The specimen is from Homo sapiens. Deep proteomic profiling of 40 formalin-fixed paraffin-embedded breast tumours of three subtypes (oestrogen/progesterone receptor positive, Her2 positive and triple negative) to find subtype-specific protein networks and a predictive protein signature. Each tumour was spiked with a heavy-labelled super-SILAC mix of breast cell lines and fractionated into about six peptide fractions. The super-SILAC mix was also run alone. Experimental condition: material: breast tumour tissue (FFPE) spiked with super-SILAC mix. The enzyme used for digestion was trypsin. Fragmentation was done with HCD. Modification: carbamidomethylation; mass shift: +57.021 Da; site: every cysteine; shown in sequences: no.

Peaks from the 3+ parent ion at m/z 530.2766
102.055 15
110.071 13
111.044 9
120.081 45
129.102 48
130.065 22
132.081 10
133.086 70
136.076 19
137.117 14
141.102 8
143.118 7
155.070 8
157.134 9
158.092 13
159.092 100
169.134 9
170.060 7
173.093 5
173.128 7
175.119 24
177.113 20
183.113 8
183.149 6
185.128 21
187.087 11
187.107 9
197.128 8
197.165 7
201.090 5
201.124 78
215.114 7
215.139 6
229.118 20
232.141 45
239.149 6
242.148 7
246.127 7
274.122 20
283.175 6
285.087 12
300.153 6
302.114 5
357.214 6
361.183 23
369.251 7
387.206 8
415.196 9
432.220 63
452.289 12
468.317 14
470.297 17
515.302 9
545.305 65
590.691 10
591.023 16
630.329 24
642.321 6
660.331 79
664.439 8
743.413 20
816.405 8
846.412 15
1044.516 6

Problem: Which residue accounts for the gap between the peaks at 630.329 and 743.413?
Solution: They sit 113.084 apart, and that matches leucine or isoleucine (L/I) (residue mass 113.084).

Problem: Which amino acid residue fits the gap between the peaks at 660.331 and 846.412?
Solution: The gap is 186.081, which matches tryptophan (W), residue mass 186.079.

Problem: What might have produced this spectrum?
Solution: DLKLCLWDLAEGR
Confidence: near certain, 99%
Alternatives: none close

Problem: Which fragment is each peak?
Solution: 175.12 y1 +R, 232.14 y2 +G, 361.18 y3 +E, 432.22 y4 +A, 545.31 y5 +L, 660.33 y6 +D, 846.41 y7 +W, 229.12 b2 +DL, 357.21 b3 +K, 470.30 b4 +L, 630.33 b5 +C, 743.41 b6 +L, 1044.52 b8 +WD, 158.09 y1-NH3, 215.11 y2-NH3, 415.20 y4-NH3, 642.32 y6-H2O, 452.29 b4-H2O, 201.12 a2, 157.13 int. LA-CO, 185.13 int. LA, 246.13 int. LC-CO, 274.12 int. LC, 300.15 int. DLA, 302.11 int. WD, 387.21 int. LCL, 515.30 int. LKLC, 102.06 imm E, 159.09 imm W

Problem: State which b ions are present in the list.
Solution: b2, b3, b4, b5, b6 and b8.